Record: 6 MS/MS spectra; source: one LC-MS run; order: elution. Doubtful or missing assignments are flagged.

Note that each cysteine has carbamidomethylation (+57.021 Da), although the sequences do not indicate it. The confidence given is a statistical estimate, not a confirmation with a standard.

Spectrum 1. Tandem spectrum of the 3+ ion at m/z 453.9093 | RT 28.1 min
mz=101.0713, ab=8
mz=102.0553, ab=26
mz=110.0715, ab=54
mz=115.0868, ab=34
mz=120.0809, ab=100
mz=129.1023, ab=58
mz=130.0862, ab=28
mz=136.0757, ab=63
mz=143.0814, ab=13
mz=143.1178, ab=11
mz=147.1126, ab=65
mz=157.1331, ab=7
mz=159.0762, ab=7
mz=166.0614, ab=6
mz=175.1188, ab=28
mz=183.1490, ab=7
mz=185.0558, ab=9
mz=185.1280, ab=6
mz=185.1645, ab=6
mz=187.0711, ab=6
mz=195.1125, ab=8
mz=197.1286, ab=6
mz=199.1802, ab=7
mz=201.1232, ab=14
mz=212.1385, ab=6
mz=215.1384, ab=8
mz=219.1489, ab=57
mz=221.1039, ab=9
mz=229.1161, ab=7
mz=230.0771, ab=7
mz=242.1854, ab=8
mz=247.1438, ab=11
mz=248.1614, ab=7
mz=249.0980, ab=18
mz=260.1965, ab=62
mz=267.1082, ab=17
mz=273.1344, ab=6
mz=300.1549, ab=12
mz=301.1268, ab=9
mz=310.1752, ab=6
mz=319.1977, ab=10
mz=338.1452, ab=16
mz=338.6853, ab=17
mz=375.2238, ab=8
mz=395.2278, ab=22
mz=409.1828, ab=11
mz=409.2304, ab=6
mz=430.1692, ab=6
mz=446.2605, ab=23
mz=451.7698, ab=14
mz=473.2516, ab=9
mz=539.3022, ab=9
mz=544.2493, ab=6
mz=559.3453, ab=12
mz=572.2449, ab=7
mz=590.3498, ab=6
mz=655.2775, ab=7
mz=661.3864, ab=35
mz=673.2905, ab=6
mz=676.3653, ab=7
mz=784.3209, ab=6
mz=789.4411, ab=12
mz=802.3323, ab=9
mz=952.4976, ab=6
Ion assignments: -
Call: no reliable match
Precursor neutral mass: 1358.706 Da
Some peaks fit a peptide that may have been co-isolated: AAEHYTEIADIK (3+), giving 143.08: b2, 147.11: y1, 260.20: y2, 375.22: y3, 409.18: b4, 446.26: y4, 559.35: y5, 572.24: b5, 673.29: b6, 802.33: b7, 952.50: y8

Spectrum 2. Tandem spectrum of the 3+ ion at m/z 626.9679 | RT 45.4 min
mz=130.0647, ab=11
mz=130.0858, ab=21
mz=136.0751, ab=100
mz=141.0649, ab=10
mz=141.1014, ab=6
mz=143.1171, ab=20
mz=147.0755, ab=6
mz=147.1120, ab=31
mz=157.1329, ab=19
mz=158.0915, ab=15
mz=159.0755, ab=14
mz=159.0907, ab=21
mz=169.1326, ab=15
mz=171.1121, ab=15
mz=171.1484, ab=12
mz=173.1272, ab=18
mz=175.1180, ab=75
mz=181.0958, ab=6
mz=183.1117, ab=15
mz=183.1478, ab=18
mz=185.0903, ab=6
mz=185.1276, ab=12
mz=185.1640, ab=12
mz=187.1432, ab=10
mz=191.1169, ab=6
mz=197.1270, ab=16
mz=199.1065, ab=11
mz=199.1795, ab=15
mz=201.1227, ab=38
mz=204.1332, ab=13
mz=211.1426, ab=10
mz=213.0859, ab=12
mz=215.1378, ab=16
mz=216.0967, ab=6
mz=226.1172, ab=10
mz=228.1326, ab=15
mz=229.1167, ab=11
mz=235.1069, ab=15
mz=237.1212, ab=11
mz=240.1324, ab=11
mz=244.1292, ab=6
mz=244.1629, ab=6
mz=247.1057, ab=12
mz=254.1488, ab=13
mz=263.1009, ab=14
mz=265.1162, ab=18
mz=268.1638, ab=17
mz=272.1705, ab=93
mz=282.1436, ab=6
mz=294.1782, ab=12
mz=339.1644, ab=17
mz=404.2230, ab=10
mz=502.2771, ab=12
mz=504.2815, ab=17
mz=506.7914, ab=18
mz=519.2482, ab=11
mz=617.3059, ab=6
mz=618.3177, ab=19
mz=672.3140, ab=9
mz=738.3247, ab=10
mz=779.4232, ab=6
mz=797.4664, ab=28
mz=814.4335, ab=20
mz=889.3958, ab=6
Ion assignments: 175.12: y1 +R, 404.22: y3 +TQ, 519.25: y4 +D, 618.32: y5 +V, 814.43: y7 +PV, 738.32: b13++, 158.09: y1-NH3, 265.12: a2, 268.16: GLP internal, 136.08: Imm-Y
Call: EYSACFHGLPVVDTQR (uncertain, 50%)
Precursor neutral mass: 1877.882 Da

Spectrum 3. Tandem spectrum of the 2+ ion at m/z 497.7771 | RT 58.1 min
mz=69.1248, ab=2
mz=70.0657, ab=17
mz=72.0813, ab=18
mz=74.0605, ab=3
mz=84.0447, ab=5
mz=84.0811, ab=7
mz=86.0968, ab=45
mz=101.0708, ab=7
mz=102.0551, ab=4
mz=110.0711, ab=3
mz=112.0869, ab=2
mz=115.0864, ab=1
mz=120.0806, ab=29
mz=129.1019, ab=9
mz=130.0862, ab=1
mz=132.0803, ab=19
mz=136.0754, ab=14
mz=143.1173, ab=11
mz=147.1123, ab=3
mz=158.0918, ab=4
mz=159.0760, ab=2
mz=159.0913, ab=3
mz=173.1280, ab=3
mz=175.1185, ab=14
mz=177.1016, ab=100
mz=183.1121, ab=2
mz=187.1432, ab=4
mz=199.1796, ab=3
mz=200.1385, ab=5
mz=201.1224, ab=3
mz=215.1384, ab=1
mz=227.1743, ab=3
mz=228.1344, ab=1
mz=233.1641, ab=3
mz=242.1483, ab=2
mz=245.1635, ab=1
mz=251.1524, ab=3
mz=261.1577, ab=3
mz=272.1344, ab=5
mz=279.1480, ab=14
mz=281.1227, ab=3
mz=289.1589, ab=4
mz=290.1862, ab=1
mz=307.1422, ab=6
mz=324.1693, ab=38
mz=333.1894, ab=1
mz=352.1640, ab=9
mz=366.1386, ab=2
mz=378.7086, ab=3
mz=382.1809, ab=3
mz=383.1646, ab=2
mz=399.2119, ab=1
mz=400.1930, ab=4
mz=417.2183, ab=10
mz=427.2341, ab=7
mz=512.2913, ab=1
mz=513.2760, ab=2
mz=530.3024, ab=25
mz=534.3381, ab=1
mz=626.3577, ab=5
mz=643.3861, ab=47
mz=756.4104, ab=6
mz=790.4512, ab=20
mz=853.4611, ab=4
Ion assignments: -
Call: not identified
Precursor neutral mass: 993.540 Da

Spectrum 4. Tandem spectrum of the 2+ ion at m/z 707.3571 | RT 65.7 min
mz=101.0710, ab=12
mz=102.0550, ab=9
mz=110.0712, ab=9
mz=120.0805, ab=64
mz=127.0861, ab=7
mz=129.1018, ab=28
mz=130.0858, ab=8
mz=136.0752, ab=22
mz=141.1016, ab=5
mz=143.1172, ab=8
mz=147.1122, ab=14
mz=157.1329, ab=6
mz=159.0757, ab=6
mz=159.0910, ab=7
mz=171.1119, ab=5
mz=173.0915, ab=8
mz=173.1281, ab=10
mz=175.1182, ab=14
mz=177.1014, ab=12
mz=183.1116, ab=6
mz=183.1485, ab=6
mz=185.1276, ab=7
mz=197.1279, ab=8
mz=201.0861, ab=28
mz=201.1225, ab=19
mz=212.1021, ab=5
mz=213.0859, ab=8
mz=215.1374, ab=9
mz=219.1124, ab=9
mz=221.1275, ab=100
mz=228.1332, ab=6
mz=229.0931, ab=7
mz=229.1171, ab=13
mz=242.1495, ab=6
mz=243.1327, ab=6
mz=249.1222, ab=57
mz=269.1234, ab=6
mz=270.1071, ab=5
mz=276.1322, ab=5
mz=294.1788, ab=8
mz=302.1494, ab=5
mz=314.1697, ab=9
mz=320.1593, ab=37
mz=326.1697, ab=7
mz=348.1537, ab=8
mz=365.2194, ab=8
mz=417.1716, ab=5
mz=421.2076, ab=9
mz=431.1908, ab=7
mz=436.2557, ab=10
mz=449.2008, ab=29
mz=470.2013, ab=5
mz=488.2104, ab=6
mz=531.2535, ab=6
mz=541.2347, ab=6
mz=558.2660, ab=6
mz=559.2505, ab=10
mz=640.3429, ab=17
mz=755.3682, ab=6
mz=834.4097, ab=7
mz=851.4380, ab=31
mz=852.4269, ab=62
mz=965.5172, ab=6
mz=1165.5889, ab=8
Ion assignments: -
Call: no confident match
Precursor neutral mass: 1412.700 Da

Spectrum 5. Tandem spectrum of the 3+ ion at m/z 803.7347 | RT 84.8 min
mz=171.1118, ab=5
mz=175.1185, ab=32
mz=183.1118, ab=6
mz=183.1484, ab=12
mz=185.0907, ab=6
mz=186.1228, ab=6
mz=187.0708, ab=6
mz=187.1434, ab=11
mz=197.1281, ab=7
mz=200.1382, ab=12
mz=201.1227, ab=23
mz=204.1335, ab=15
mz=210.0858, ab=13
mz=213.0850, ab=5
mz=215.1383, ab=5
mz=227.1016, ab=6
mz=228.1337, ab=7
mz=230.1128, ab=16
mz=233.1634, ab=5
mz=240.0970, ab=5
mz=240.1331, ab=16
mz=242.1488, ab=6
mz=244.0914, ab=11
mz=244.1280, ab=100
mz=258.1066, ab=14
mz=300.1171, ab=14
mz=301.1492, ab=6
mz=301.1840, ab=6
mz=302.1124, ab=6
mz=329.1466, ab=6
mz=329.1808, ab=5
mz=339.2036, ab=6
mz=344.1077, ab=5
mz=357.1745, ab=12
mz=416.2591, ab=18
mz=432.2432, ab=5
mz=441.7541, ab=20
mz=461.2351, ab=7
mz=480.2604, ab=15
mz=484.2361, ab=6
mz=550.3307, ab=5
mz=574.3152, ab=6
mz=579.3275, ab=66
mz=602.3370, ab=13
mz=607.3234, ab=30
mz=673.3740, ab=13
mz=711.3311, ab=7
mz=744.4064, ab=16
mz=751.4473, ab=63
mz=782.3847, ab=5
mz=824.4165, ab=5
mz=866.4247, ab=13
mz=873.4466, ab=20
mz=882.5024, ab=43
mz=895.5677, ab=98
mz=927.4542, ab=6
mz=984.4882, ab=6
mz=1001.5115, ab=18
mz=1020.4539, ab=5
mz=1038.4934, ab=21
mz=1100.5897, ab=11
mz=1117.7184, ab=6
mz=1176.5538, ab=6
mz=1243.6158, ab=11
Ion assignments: -
Call: none found
Precursor neutral mass: 2408.182 Da

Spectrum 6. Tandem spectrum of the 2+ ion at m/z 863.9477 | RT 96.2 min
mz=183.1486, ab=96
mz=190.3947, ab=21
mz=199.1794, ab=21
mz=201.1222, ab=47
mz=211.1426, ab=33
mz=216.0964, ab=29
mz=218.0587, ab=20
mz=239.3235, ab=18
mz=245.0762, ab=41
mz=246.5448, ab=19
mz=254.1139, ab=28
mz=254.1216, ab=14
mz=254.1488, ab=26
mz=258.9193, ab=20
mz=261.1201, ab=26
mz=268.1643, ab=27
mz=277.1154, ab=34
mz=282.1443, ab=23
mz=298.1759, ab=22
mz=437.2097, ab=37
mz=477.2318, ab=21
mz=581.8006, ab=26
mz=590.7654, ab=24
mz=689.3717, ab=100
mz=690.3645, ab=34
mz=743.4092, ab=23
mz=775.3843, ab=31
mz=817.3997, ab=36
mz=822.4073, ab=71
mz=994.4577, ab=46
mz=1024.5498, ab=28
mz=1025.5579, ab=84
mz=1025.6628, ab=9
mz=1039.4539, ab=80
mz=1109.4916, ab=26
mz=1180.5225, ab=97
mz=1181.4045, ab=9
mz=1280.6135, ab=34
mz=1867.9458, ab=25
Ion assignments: -
Call: no reliable match
Precursor neutral mass: 1725.881 Da

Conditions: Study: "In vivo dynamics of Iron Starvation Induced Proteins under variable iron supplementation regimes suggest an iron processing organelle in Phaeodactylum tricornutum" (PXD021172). The sample material stems from Phaeodactylum tricornutum. The peptides result from digestion with trypsin. Instrument | Q Exactive Plus.